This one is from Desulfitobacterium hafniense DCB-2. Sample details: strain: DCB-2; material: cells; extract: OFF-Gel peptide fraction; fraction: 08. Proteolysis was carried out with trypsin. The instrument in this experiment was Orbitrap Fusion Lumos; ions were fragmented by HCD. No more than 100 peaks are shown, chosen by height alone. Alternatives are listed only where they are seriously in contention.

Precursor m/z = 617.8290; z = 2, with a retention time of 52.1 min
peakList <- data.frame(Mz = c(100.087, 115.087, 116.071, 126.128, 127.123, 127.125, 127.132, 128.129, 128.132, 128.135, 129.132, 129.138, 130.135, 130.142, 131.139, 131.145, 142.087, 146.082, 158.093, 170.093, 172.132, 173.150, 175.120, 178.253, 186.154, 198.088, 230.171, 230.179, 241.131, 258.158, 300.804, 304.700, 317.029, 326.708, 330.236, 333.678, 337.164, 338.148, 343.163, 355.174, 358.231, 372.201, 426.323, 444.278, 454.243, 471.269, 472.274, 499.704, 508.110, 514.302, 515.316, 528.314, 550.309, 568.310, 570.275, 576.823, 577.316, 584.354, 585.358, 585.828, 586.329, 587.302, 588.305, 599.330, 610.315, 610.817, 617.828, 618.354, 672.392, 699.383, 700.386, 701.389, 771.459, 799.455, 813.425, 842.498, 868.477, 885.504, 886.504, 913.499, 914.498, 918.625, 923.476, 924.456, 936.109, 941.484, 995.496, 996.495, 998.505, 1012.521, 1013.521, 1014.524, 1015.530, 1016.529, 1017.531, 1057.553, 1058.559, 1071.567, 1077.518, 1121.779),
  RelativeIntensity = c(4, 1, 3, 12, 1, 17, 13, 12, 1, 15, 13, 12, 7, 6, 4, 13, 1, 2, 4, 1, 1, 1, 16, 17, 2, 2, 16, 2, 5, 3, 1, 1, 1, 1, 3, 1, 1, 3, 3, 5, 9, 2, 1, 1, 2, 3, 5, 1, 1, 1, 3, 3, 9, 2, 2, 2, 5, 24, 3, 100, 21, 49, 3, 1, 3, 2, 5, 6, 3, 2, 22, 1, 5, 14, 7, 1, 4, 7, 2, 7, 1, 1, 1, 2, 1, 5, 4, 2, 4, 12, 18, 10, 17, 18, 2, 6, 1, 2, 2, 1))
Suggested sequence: [TMT6plex]-QNDIVNM[Oxidation]R
Estimated confidence: 99%
Chemical formula: C47[13C]4H88N15[15N]O17S
Backbone bonds with an ion: 7 of 7
Protein match: Cobyric acid synthase (cobQ, B8G242)
Taxon: Desulfitobacterium hafniense
Fragment assignments:
  175.120 y1
  358.231 b1
  472.274 b2
  587.302 b3
  700.386 b4
  799.455 b5
  913.499 b6
  158.093 y1-17
  258.158 y2-64
  372.201 y3-64
  471.269 y4-64
  584.354 y5-64
  699.383 y6-64
  813.425 y7-64
  570.275 b3-17
  330.236 a1
  444.278 a2
  672.392 a4
  771.459 a5
  885.504 a6
  585.828 precursor-64^2+
  617.828 precursor^2+
  343.163 int(NDI)
  230.171 cleaved tag
  126.128 reporter ion
  127.123 reporter ion
  127.125 reporter ion
  127.132 reporter ion
  128.129 reporter ion
  128.132 reporter ion
  128.135 reporter ion
  129.132 reporter ion
  129.138 reporter ion
  130.135 reporter ion
  130.142 reporter ion
  131.139 reporter ion
  131.145 reporter ion
  585.358 y5-64 isotope
  586.329 precursor-64^2+ isotope
  588.305 b3 isotope
  701.389 b4 isotope
  886.504 a6 isotope
  914.498 b6 isotope